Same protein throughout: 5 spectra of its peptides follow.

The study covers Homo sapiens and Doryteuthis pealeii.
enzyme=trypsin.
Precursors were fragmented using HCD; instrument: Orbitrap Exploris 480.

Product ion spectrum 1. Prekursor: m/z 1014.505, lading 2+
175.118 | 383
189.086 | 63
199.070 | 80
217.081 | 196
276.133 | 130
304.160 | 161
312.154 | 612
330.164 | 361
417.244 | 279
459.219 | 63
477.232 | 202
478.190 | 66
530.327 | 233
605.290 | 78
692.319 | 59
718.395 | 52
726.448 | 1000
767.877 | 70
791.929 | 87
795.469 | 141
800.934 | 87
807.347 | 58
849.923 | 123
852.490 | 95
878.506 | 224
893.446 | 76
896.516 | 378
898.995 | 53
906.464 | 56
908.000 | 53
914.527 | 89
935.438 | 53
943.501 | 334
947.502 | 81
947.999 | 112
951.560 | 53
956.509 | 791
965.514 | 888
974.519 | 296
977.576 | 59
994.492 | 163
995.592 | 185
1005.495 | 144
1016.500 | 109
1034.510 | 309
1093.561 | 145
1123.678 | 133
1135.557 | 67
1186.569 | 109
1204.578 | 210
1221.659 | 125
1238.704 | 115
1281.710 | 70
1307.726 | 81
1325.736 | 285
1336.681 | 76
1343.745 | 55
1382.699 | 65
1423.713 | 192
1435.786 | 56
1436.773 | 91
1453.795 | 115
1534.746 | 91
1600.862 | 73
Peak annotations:
- 175.118: y1
- 189.086: a2
- 199.070: b2-18
- 217.081: b2
- 276.133: internal-FQ
- 304.160: y2
- 312.154: b3-18
- 330.164: b3
- 417.244: y3
- 459.219: b4-18
- 477.232: b4
- 478.190: internal-FQSD
- 530.327: y4
- 605.290: b5
- 692.319: b6
- 726.448: y6
- 767.877: y13-17^2
- 795.469: y7-98
- 800.934: y14-98^2
- 807.347: b7
- 849.923: y14^2
- 893.446: y7
- 896.516: y8-98
- 906.464: y15^2
- 908.000: y16-98^2
- 935.438: b8
- 965.514: parent-98^2
- 994.492: y8
- 995.592: y9-98
- 1005.495: parent-18^2
- 1016.500: b9-18
- 1034.510: b9
- 1093.561: y9
- 1123.678: y10-98
- 1135.557: b10
- 1204.578: b11-98
- 1221.659: y10
- 1238.704: y11-98
- 1325.736: y12-98
- 1336.681: y11
- 1423.713: y12
- 1453.795: y13-98
- 1534.746: y13-17
- 1600.862: y14-98
Likeliest peptide: DTLFQSDKVTS(+79.97)PVLLER, confident

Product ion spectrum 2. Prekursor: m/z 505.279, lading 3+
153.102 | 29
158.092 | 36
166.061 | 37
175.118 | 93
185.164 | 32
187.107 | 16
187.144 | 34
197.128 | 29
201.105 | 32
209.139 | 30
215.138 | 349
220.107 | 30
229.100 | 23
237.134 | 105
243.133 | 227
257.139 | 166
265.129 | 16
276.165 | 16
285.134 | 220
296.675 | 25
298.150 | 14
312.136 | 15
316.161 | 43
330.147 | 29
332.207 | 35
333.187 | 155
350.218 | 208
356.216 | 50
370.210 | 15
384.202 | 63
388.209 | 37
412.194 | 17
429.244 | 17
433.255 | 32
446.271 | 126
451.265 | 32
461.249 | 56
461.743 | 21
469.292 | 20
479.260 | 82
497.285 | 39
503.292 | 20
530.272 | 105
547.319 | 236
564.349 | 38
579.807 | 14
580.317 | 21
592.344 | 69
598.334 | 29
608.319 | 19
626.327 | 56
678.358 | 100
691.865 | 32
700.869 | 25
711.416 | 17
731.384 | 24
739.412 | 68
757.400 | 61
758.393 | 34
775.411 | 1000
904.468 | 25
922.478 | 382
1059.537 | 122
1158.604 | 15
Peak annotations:
- 158.092: y1-17
- 175.118: y1
- 201.105: internal-PM-28
- 209.139: internal-VH-28
- 215.138: a2
- 229.100: internal-PM
- 237.134: internal-VH
- 243.133: b2
- 257.139: internal-HF-28
- 276.165: y2
- 285.134: internal-HF
- 296.675: b5^2
- 312.136: internal-PMT-18
- 316.161: y3-17
- 330.147: internal-PMT
- 333.187: y3
- 350.218: internal-LVH
- 356.216: b3
- 370.210: b6^2
- 384.202: internal-VHF
- 388.209: y7^2
- 429.244: y4-17
- 446.271: y4
- 461.743: y8^2
- 479.260: internal-ELVH
- 497.285: internal-LVHF
- 530.272: y9^2
- 547.319: y5
- 564.349: a5
- 579.807: y10^2
- 592.344: b5
- 678.358: y6
- 691.865: y12-18^2
- 700.869: y12^2
- 711.416: a6
- 739.412: b6
- 757.400: y7-18
- 775.411: y7
- 904.468: y8-18
- 922.478: y8
- 1059.537: y9
- 1158.604: y10
Likeliest peptide: IELVHFPMTIGTR, confident

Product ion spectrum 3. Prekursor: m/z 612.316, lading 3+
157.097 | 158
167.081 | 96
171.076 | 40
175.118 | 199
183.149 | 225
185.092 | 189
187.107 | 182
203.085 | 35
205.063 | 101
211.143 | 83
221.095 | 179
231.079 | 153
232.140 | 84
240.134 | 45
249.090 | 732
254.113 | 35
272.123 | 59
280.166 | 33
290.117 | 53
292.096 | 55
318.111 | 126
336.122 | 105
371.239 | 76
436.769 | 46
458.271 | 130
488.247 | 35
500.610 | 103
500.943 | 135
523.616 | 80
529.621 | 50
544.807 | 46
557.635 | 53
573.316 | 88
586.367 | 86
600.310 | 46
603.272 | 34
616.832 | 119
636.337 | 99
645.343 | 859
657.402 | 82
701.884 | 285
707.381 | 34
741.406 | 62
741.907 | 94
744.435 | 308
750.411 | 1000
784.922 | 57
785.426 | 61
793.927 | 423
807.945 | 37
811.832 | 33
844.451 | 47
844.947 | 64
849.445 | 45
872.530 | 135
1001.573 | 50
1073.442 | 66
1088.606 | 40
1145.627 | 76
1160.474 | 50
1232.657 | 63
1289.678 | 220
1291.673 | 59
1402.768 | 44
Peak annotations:
- 175.118: y1
- 183.149: internal-PI-28
- 185.092: b2-64
- 211.143: internal-PI
- 221.095: a2
- 231.079: b2-18
- 249.090: b2
- 272.123: b3-64
- 318.111: b3-18
- 336.122: b3
- 371.239: y3
- 436.769: y8^2
- 458.271: y4
- 500.610: y15^3
- 500.943: y15^3 iso1
- 529.621: y16^3
- 544.807: y10^2
- 573.316: y11^2
- 586.367: y5
- 616.832: y12^2
- 636.337: y13-18^2
- 645.343: y13^2
- 657.402: y6
- 701.884: y14^2
- 741.406: y15-18^2
- 741.907: y15-18^2 iso1
- 744.435: y7
- 750.411: y15^2
- 784.922: y16-18^2
- 785.426: y16-18^2 iso1
- 793.927: y16^2
- 844.451: y17^2
- 844.947: y17^2 iso1
- 872.530: y8
- 1001.573: y9
- 1088.606: y10
- 1145.627: y11
- 1232.657: y12
- 1289.678: y13
- 1402.768: y14
Likeliest peptide: M(+15.99)TSPIGSGSEKSAKSPVR, confident

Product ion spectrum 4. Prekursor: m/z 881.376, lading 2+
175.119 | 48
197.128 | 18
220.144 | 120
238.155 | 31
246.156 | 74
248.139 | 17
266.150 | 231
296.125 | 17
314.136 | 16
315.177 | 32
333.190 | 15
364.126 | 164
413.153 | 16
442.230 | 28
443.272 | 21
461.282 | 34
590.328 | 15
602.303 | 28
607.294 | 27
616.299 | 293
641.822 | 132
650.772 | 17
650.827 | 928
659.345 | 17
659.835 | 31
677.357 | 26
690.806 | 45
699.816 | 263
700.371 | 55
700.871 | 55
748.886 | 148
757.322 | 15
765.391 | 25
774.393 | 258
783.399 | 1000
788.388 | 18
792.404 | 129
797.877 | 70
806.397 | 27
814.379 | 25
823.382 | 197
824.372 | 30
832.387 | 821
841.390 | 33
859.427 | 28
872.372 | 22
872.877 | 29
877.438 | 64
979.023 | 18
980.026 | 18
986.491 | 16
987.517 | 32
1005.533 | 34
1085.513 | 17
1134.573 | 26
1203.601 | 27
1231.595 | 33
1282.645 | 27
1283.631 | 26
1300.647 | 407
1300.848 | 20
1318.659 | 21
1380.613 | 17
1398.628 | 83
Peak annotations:
- 175.119: y1
- 197.128: internal-PV
- 246.156: y2
- 266.150: b3-98
- 315.177: y3-18
- 333.190: y3
- 364.126: b3
- 443.272: y4-18
- 461.282: y4
- 590.328: y5
- 602.303: y11-98^2
- 650.827: y12-98^2
- 659.345: y6-18
- 677.357: y6
- 690.806: y12-18^2
- 699.816: y12^2
- 748.886: y14-98^2
- 788.388: y7-18
- 797.877: y14^2
- 806.397: y7
- 832.387: parent-98^2
- 859.427: y8-18
- 872.372: parent-18^2
- 872.877: parent-18^2 iso1
- 877.438: y8
- 987.517: y9-18
- 1005.533: y9
- 1134.573: y10
- 1203.601: y11-98
- 1300.647: y12-98
- 1380.613: y12-18
- 1398.628: y12
Likeliest peptide: S(+79.97)PVPS(+79.97)EKAESEKSAR, confident

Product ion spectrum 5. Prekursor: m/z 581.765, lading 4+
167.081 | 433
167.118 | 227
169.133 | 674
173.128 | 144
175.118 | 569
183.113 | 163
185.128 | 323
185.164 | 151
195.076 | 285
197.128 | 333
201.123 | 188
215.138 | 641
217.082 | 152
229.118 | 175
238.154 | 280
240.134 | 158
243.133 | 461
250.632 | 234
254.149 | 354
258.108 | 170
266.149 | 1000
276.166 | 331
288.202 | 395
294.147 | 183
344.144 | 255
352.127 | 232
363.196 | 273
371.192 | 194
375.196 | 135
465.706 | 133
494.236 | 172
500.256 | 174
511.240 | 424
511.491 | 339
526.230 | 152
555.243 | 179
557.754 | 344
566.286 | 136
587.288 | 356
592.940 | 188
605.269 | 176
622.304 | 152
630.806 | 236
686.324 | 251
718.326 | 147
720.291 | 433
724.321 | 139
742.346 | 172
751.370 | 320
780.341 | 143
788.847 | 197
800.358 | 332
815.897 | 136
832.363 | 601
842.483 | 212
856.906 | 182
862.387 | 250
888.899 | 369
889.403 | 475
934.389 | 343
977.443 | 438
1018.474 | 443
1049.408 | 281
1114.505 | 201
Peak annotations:
- 167.118: b2-18
- 175.118: y1
- 185.128: b2
- 250.632: y4^2
- 254.149: b3-98
- 294.147: y5^2
- 352.127: b3
- 363.196: y3
- 500.256: y4
- 526.230: y14^3
- 555.243: y15^3
- 557.754: y10^2
- 587.288: y5
- 592.940: y16^3
- 718.326: y6
- 724.321: y13^2
- 780.341: y14-17^2
- 788.847: y14^2
- 800.358: y15-64^2
- 832.363: y15^2
- 856.906: y16-64^2
- 888.899: y16^2
- 889.403: y16^2 iso1
- 977.443: y9
- 1114.505: y10
Likeliest peptide: ALS(+79.97)PVLSEM(+15.99)SVHSTAMSHTSR, confident

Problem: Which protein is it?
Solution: Neurofilament protein (NF220, Q25388, Doryteuthis pealeii).

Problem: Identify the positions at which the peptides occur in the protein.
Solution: IELVHFPMTIGTR (449-461), DTLFQSDKVTSPVLLER (654-670), MTSPIGSGSEKSAKSPVR (715-732), ALSPVLSEMSVHSTAMSHTSR (758-778), SPVPSEKAESEKSAR (921-935).

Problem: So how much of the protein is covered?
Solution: 84 of 1200 residues; coverage 7%.